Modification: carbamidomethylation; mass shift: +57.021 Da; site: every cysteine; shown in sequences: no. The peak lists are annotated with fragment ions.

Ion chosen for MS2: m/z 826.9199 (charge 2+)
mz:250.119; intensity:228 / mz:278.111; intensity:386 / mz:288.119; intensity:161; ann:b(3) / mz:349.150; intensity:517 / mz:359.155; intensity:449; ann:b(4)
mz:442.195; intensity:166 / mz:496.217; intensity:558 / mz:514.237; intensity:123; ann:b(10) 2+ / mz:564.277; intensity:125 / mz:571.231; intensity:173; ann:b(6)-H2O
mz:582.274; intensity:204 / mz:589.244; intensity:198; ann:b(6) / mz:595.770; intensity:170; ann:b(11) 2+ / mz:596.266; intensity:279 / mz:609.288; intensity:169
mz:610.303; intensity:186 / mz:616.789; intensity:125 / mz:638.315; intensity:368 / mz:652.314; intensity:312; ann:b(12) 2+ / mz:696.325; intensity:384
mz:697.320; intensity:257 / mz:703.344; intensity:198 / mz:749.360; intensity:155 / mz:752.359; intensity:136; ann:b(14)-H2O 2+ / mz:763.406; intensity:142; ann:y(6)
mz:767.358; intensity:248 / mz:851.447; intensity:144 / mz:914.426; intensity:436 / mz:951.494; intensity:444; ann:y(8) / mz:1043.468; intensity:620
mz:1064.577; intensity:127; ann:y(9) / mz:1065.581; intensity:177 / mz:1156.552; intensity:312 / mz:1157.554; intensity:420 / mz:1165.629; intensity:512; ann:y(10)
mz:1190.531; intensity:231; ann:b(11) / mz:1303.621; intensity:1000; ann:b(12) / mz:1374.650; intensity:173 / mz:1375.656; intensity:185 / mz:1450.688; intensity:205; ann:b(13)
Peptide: TGEAETITSHYLFAL
Conf.: probable
PTMs: none | Molecular formula: C75H113N17O25 | From protein: ER lumen protein-retaining receptor 1 (KDELR1, P24390) | Location: 141-155 | Measured neutral mass: 1651.825 Da | Stretches of unproven order: T1-E3, T8-S9, A14-L15

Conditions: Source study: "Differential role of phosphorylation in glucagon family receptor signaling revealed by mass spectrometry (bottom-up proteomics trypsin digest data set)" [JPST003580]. Organism(s): Homo sapiens. Digestion: trypsin.